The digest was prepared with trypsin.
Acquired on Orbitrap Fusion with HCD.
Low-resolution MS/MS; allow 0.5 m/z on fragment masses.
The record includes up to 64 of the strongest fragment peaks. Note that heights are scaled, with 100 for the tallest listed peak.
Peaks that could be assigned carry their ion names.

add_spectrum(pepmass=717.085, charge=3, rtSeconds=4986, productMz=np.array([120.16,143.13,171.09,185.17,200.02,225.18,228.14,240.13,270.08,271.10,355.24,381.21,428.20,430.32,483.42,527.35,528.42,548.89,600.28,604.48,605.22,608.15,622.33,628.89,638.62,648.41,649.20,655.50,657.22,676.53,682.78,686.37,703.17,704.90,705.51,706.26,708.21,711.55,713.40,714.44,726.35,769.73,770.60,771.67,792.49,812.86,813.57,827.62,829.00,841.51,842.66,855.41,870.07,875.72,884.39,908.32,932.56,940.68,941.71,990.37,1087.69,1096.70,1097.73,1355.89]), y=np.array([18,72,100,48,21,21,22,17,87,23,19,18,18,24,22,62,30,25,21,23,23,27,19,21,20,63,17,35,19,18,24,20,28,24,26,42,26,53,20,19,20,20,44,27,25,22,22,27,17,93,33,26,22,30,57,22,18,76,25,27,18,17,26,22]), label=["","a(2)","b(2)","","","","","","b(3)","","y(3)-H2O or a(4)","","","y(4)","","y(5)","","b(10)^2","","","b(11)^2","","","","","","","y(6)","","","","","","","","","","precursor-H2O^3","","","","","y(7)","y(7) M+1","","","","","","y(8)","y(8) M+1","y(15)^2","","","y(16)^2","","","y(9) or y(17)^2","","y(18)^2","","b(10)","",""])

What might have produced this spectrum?
AVVIGLNKWDLVADQPGLLK
Match confidence: near certain, 99%

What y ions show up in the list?
y4, y5, y6, y7, y8, y15, y16 and y18.

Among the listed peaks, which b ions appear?
b2, b3, b10 and b11.

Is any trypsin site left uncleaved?
1; cleavage was missed after K8.

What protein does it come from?
GTPase Der (engA, A0A1S1P018), residues 292 to 311.